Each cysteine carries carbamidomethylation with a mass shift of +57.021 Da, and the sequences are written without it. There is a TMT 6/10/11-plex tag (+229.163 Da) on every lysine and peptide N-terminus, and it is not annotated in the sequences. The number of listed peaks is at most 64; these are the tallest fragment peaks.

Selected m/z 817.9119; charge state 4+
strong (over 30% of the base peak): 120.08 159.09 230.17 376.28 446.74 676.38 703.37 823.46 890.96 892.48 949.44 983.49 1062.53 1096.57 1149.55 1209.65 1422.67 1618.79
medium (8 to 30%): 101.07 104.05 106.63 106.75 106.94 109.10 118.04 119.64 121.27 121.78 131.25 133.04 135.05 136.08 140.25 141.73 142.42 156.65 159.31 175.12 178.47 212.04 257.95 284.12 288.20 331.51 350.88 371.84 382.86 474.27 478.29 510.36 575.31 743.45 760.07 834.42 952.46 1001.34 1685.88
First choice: TFPTFCLLGPEGTPVSWSLMDQTGEIR, very high
Mods: only the fixed ones; Molecular formula: C144[13C]4H227N34[15N]O44S2; Calculated monoisotopic mass: 3267.6147 Da; Intensity explained: 57%; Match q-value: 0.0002; Source protein: Glycine N-acyltransferase-like protein (GLYAT, A0ABI7YFY7)
Peak identities: {"Q immonium": 101.07, "M immonium": 104.05, "F immonium": 120.08, "C(cam) immonium": 133.04, "W immonium": 159.09, "y_1": 175.12, "cleaved tag": 230.17, "int(GPE)": 284.12, "y_2": 288.20, "y_4": 474.27, "b_2": 478.29, "y_5": 575.31, "b_4": 676.38, "y_6": 703.37, "b_5": 823.46, "y_8": 949.44, "b_6": 983.49, "y_9": 1062.53, "b_7": 1096.57, "y_10": 1149.55, "b_8": 1209.65, "y_12": 1422.67, "y_14": 1618.79}

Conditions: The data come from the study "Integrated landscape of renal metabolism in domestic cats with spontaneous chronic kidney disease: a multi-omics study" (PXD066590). Taxon: Felis catus. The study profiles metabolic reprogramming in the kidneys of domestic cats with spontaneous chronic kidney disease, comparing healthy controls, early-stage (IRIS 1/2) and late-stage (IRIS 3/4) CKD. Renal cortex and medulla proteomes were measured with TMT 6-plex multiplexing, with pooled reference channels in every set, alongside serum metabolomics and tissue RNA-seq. Enzymatic digestion was performed using trypsin. The peptides were measured on Orbitrap Fusion Lumos.